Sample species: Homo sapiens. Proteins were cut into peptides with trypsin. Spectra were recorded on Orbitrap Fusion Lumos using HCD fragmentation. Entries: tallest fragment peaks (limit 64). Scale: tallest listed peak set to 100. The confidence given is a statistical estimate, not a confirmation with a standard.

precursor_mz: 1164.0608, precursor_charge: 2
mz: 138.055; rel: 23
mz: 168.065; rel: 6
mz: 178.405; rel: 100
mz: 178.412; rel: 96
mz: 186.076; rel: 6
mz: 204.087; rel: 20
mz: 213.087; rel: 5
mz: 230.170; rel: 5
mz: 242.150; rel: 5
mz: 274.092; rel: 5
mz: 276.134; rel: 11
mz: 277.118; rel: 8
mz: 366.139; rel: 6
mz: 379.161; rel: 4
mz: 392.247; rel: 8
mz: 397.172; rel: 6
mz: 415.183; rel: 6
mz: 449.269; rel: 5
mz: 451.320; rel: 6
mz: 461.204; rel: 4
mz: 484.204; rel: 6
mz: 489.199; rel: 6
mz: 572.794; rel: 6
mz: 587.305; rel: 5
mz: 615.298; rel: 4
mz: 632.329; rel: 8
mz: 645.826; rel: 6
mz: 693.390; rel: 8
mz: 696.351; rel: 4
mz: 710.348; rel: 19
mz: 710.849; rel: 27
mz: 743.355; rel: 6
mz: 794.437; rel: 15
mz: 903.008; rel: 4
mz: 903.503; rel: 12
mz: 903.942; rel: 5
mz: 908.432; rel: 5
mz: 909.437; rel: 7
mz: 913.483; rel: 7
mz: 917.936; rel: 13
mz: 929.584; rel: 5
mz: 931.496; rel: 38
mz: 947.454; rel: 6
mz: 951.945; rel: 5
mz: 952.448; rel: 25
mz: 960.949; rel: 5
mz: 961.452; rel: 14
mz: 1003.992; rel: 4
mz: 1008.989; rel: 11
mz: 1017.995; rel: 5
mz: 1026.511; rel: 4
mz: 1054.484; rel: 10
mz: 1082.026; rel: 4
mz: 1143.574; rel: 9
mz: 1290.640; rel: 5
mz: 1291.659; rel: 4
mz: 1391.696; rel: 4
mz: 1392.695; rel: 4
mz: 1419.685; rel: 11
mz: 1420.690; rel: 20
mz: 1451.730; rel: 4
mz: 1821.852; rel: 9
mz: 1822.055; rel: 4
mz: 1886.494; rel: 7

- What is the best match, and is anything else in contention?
  * (tmtpro)-SGPFTHPDFEPSTESLQF, probability 99%

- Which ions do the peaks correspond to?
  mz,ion
276.134,y2-H2O
277.118,y2-NH3
392.247,b1
415.183,int. EPST
449.269,b2
461.204,int. FEPS
489.199,int. PDFE
615.298,int. PSTESL
645.826,b9^2
693.390,b4
710.348,b10^2
710.849,b10^2 M+1
794.437,b5
903.503,a6
908.432,y8
913.483,b6-H2O
931.496,b6
951.945,b15-H2O^2
960.949,b15^2
1143.574,b8
1290.640,b9
1391.696,a10
1392.695,a10 M+1
1419.685,b10

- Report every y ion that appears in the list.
  y8.

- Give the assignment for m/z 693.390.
  mz=693.390; ion=b4; description=the first 4 residues (SGPF), charge 1+

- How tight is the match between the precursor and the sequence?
  Compared with the calculated m/z (1164.0612), the error amounts to -0.3 ppm.

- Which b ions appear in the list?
  b1, b2, b4, b5, b6, b8, b9, b10 and b15.